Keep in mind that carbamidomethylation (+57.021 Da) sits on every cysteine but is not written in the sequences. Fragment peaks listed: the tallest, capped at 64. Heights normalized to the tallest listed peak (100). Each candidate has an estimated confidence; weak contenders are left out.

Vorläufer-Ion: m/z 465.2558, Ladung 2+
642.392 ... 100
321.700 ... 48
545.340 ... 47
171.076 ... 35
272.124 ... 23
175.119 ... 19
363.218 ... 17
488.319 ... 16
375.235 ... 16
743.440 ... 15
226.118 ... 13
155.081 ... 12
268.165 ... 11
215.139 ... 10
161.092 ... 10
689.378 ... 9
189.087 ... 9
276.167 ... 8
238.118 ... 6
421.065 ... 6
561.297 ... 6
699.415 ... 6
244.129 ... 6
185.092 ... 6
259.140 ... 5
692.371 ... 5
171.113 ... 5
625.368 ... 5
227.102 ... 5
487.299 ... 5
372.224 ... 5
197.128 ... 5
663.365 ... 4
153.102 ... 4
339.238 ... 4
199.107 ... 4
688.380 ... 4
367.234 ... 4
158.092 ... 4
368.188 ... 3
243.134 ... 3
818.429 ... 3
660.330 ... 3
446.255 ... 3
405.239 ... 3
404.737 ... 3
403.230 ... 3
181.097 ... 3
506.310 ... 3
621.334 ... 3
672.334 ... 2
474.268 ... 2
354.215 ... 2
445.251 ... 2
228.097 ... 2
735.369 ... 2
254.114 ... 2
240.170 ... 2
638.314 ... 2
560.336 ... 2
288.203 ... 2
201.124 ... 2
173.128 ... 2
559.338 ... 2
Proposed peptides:
  LEEIAQAR (0.50)
  VGLADALDR (0.10)
Another sequence also explains some of the peaks.
Measured neutral mass: 928.497 Da
Assigned peaks, taking the likeliest candidate: 175.119 y1, 445.251 y4, 243.134 b2, 158.092 y1-17, 215.139 a2

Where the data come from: Organisms in this study: Alteromonas macleodii and Ruegeria pomeroyi DSS-3. The sample: strain: DSS-3; material: cells; medium: acetate. Digestion: trypsin. The mass spectrometer was Orbitrap Fusion.